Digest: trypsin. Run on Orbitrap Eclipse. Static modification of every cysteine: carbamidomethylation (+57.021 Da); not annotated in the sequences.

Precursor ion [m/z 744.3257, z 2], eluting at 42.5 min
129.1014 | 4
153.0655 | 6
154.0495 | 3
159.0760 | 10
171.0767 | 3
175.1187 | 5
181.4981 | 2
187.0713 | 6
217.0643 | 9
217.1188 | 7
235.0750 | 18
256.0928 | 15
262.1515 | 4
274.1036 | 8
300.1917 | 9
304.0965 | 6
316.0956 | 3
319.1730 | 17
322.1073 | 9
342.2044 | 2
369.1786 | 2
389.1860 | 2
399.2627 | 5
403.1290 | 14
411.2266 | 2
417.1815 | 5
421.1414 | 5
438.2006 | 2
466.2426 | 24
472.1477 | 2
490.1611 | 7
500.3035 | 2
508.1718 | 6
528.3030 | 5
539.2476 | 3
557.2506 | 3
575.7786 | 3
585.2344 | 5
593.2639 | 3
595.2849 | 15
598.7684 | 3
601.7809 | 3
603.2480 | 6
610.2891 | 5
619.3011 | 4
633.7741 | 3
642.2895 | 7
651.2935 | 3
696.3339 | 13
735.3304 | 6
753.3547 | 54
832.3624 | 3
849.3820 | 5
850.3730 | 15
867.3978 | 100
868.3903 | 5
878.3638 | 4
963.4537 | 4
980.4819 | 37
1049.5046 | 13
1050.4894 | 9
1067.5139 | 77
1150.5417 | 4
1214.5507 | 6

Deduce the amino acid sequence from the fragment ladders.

The 2+ precursor at m/z 744.3257 corresponds to a neutral mass of 1486.637 Da.

Reading from the C-terminal end, the y series starts at water plus a proton (19.018):
y1 175.1187: +156.1009 = R
y2 262.1515: +87.0328 = S
y3 319.1730: +57.0215 = G
y4 466.2426: +147.0696 = F
y5 595.2849: +129.0423 = E
y6 696.3339: +101.0490 = T
y7 753.3547: +57.0208 = G
y8 867.3978: +114.0431 = N
y9 980.4819: +113.0841 = L/I
y10 1067.5139: +87.0320 = S
y11 1214.5507: +147.0368 = M(+15.99)
Interval from the last y ion to the full peptide (MH+): 273.09 = possibly S + W (order not shown)

b series, N-terminal residue first, counted from a proton (1.007):
b(n) 187.0713: +186.0640 = possibly W, or A + D, or E + G (order not shown)
b(n) 274.1036: +87.0323 = S
b(n) 421.1414: +147.0378 = M(+15.99)
b(n) 508.1718: +87.0304 = S

Partial sequence: {186.0640}SM(+15.99)SLNGTEFGSR. Each L may be isoleucine.

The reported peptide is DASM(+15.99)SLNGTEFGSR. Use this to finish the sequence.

186.0640 Da is DA, whose residues add up to 186.064.
Calculated mass 1486.636 Da; observed 1486.637 Da.

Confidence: very strong
Annotation:
ion	m/z
y(1)	175.1187
y(2)	262.1515
y(3)	319.1730
y(4)	466.2426
y(5)	595.2849
y(6)	696.3339
y(7)	753.3547
y(8)	867.3978
y(9)	980.4819
y(10)	1067.5139
y(11)	1214.5507
y(12) 2+	651.2935
b(2)	187.0713
b(3)	274.1036
b(4)	421.1414
b(5)	508.1718
y(8)-H2O	849.3820
y(8)-NH3	850.3730
y(9)-NH3	963.4537
y(10)-H2O	1049.5046
y(10)-NH3	1050.4894
y(11)-H2O 2+	598.7684
y(12)-H2O 2+	642.2895
b(3)-H2O	256.0928
b(4)-H2O	403.1290
b(5)-H2O	490.1611
b(6)-H2O	603.2480
a(2)	159.0760
internal-SM(+15.99)-H2O	217.0643
internal-SM(+15.99)	235.0750
internal-SM(+15.99)S-H2O	304.0965
internal-SM(+15.99)S	322.1073